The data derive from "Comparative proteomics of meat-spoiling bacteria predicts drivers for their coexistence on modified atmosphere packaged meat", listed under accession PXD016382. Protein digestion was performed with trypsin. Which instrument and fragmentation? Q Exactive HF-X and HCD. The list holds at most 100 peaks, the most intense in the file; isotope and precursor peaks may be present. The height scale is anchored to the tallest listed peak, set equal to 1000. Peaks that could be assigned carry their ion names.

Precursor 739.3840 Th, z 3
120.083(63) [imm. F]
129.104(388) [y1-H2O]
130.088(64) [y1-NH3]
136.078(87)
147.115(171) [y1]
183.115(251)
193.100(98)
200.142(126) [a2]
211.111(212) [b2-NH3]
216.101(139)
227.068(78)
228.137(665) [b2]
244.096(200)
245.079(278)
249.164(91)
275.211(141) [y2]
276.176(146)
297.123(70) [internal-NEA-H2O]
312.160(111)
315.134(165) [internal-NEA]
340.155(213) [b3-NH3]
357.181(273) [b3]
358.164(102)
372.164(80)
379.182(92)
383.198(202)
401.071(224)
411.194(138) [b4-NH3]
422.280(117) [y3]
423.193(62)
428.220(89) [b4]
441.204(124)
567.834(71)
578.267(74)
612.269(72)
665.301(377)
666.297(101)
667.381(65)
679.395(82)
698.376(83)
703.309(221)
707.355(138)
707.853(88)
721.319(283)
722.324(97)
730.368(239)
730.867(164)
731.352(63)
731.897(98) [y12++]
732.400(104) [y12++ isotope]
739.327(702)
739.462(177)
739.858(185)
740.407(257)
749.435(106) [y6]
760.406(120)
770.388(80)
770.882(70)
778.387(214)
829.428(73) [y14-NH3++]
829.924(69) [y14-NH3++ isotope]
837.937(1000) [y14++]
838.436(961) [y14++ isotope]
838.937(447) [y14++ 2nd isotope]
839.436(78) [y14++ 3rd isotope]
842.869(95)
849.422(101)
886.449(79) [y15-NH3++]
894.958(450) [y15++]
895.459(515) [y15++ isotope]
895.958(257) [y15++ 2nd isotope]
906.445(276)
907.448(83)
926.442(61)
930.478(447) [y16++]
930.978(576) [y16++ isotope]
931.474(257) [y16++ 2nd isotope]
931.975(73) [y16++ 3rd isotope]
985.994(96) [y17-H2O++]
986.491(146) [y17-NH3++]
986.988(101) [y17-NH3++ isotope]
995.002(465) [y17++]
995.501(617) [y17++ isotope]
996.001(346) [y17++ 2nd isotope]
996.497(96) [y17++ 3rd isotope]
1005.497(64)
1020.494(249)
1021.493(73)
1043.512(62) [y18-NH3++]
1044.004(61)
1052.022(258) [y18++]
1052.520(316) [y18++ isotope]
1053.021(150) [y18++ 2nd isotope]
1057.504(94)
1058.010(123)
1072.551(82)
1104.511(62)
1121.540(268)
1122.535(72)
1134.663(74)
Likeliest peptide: LNEANPDELRAEDNNVFKK (strong)
Mods: none | Matched intensity: 58% | Neutral mass: 2215.130 Da
Further peaks fit a co-eluting peptide: EDITNGAISMNGEK (2+, m/z 739.85): 245.079 = b2, 358.164 = b3, 578.267 = y5, 665.301 = y6, 778.387 = y7, 849.422 = y8, 906.445 = y9, 1020.494 = y10, 1121.540 = y11